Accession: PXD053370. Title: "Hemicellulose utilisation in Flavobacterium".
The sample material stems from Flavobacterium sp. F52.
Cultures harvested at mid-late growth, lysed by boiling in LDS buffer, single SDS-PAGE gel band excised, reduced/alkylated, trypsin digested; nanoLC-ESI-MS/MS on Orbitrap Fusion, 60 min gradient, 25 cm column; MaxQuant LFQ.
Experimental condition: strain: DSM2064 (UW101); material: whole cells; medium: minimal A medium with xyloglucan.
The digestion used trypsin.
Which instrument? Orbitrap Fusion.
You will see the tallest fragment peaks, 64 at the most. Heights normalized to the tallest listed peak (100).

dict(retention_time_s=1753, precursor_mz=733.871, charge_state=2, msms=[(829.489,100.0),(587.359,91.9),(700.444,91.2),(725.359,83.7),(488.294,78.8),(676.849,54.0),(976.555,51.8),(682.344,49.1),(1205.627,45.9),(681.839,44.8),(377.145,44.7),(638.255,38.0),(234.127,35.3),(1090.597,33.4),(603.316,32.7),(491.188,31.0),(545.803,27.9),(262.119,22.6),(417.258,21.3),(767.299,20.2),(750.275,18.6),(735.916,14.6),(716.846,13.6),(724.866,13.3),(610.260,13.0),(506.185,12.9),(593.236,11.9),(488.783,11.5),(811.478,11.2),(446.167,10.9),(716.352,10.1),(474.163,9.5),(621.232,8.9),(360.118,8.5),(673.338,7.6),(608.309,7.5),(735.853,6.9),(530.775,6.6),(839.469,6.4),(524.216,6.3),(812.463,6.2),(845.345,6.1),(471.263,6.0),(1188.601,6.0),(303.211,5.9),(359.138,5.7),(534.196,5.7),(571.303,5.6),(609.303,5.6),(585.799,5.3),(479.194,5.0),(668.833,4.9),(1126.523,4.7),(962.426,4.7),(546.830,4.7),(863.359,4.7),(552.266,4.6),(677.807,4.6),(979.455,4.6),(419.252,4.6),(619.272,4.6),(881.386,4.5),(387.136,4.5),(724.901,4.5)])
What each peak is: 303.21: y_2 +KR; 417.26: y_3 +N; 488.29: y_4 +A; 587.36: y_5 +V; 700.44: y_6 +L; 829.49: y_7 +E; 976.56: y_8 +F; 488.78: y_8++; 1090.60: y_9 +N; 545.80: y_9++; 1205.63: y_10 +D; 603.32: y_10++; 676.85: y_11++ +F; 262.12: b_2 +NF; 377.15: b_3 +D; 491.19: b_4 +N; 638.26: b_5 +F; 767.30: b_6 +E; 979.46: b_8 +LV; 471.26: y_4-NH3; 811.48: y_7-H2O; 812.46: y_7-NH3; 1188.60: y_10-NH3; 359.14: b_3-H2O; 360.12: b_3-NH3; 474.16: b_4-NH3; 621.23: b_5-NH3; 750.28: b_6-NH3; 863.36: b_7-NH3; 962.43: b_8-NH3; 610.26: a_5; 724.87: precursor-H2O++; 725.36: precursor-NH3++; 506.19: internal DNFE; 524.22: internal FDNF
Ranking: {"NFDNFELVANKR": 0.99}
Cleavages seen: 10 of 11 | Neutral mass: 1465.727 Da